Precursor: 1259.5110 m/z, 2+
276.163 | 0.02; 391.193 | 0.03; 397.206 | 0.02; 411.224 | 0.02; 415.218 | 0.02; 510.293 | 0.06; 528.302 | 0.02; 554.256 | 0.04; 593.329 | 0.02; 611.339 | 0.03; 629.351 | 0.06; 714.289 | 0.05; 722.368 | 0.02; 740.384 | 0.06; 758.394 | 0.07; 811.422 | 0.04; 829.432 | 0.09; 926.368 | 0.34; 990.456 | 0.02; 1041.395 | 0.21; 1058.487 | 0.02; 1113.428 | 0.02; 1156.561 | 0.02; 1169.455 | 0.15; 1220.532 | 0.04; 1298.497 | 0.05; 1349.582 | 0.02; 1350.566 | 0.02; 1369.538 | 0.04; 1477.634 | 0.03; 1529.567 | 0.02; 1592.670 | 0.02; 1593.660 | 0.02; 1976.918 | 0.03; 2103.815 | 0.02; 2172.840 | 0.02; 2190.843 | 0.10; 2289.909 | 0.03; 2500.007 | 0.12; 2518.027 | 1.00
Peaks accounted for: prec = 2518.027, y7 = 926.368, y8 = 1041.395, y10 = 1169.455, y19 = 2190.843, b8 = 829.432, b7 = 758.394, b6 = 629.351, b5-H2O = 510.293, b7-H2O = 740.384, y11 = 1298.497, y5 = 714.289, y12 = 1369.538, b8-H2O = 811.422, y4 = 554.256, b11 = 1220.532, y20 = 2289.909, y3 = 391.193, b14 = 1477.634, b6-H2O = 611.339, b12 = 1349.582, y18 = 2103.815, b5 = 528.302, y19-H2O = 2172.840, b4-H2O = 397.206, b4 = 415.218, y13 = 1529.567, b15 = 1592.670
Possible identities: {"EVVSLTEAC[+57.0215]C[+57.0215]AEGADPDC[+57.0215]YDTR": "99%"}
PTMs: carbamidomethylation on C9, carbamidomethylation on C10 and carbamidomethylation on C18 | Calculated mass: 2517.0094 Da | Explained intensity: 89% | Bonds covered: 16 of 21 | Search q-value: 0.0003 | Protein: Vitamin D-binding protein (GC, P02774) | Neutral mass: 2517.007 Da | Residues the ladder does not order: E1-V2, G13-A14, P16-D17, D20-R22

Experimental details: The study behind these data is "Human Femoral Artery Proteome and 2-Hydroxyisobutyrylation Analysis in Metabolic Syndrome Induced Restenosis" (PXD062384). organism=Homo sapiens. Digested with trypsin. MS used: timsTOF Pro. The software merged each recognised isotope cluster into one peak at charge 1.